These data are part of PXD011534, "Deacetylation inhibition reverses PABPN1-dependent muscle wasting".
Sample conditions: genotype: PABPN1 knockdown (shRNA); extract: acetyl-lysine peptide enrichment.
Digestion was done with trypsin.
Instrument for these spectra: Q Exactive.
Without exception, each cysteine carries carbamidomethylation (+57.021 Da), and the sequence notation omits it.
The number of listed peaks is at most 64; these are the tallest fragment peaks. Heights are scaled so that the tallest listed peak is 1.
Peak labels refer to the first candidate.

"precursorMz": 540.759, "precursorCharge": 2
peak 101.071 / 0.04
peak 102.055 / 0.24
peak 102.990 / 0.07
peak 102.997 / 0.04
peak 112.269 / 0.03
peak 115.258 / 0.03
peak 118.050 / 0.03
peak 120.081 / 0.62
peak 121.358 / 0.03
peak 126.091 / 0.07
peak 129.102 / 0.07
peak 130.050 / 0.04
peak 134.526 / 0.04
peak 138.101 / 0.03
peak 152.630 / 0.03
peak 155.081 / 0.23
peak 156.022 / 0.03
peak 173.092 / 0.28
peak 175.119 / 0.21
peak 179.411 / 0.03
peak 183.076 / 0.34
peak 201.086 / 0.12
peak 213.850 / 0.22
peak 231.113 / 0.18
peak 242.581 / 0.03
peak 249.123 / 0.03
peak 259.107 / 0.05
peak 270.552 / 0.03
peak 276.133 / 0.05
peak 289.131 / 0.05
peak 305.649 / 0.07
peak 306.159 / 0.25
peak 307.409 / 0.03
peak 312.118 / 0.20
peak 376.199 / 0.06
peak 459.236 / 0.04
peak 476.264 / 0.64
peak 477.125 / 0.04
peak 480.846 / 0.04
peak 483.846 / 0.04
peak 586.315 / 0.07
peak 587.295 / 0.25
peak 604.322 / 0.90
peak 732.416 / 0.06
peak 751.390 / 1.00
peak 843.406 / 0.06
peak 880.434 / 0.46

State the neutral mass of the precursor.
1079.503 Da, found by subtracting 1.00728 from the m/z and multiplying the difference by 2.

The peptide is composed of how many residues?
Number of residues: 8.

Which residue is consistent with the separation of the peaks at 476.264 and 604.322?
gap=128.058; residue=glutamine (Q); residue mass=128.059

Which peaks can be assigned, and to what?
| m/z | ion |
|---|---|
| 101.07 | imm. Q |
| 102.06 | a1 |
| 120.08 | imm. F |
| 126.09 | imm. K(ac)-17 |
| 173.09 | a2 |
| 175.12 | y1 |
| 183.08 | b2-18 |
| 201.09 | b2 |
| 276.13 | FQ internal |
| 289.13 | y2-17 |
| 306.16 | y2 |
| 312.12 | b3-18 |
| 376.20 | y5(2+) |
| 459.24 | y3-17 |
| 476.26 | y3 |
| 586.32 | y4-18 |
| 587.30 | y4-17 |
| 604.32 | y4 |
| 751.39 | y5 |
| 880.43 | y6 |

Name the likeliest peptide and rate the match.
EAEFQK[Acetyl]MR
Est. probability: 99%

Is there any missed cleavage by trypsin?
The peptide contains none.

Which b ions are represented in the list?
b2.